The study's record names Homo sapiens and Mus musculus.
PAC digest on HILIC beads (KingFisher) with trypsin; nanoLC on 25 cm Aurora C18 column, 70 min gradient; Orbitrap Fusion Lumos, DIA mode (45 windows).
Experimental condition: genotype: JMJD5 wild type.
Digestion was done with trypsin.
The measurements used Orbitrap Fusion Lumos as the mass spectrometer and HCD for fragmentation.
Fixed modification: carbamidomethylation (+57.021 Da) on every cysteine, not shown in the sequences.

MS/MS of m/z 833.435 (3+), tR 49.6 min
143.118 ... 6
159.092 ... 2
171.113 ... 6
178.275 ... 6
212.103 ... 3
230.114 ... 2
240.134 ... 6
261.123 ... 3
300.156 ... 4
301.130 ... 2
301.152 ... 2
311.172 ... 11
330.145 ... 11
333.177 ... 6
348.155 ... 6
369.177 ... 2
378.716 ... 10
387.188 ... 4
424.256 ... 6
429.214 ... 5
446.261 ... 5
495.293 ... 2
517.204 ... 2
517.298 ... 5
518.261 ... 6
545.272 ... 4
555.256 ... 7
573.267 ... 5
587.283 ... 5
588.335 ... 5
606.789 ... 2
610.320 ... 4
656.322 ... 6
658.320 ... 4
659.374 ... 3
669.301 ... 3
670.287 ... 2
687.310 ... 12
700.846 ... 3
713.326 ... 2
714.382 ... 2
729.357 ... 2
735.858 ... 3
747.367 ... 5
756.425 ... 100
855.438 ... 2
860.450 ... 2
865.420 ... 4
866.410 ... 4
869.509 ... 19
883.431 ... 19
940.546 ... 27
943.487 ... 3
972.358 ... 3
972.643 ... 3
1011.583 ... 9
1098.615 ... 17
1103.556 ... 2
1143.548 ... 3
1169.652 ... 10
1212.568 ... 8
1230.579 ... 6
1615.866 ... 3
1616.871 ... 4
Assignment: AVESWNPVPYSVASAAIPAAAIGEK 0.99
Formula: C114H176N28O35
Share of listed intensity explained: 85%
Cleavages seen: 19 of 24
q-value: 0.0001
Protein match: MORC family CW-type zinc finger protein 4 (MORC4, Q8TE76)
Measured neutral mass: 2497.283 Da
Residues whose order the peaks leave open: A1-V2, P7-V8, P9-Y10, G23-K25
Annotation: 333.177: y3 | 446.261: y4 | 517.298: y5 | 588.335: y6 | 659.374: y7 | 756.425: y8 | 378.716: y8(2+) | 869.509: y9 | 940.546: y10 | 1011.583: y11 | 1098.615: y12 | 1169.652: y13 | 1615.866: y17 | 171.113: b2 | 300.156: b3 | 387.188: b4 | 573.267: b5 | 687.310: b6 | 883.431: b8 | 1143.548: b10 | 1230.579: b11 | 369.177: b4-H2O | 555.256: b5-H2O | 669.301: b6-H2O | 670.287: b6-NH3 | 865.420: b8-H2O | 866.410: b8-NH3 | 1212.568: b11-H2O | 143.118: a2 | 545.272: a5 | 855.438: a8 | 212.103: int. NP | 230.114: int. ASA | 240.134: int. PAA | 261.123: int. PY | 301.130: int. WN | 301.152: int. ASAA | 311.172: int. NPV | 330.145: int. PYS-H2O | 348.155: int. PYS | 424.256: int. PAAAI | 517.204: int. ESWN | 518.261: int. PYSVA | 159.092: W immonium | 1616.871: y17+i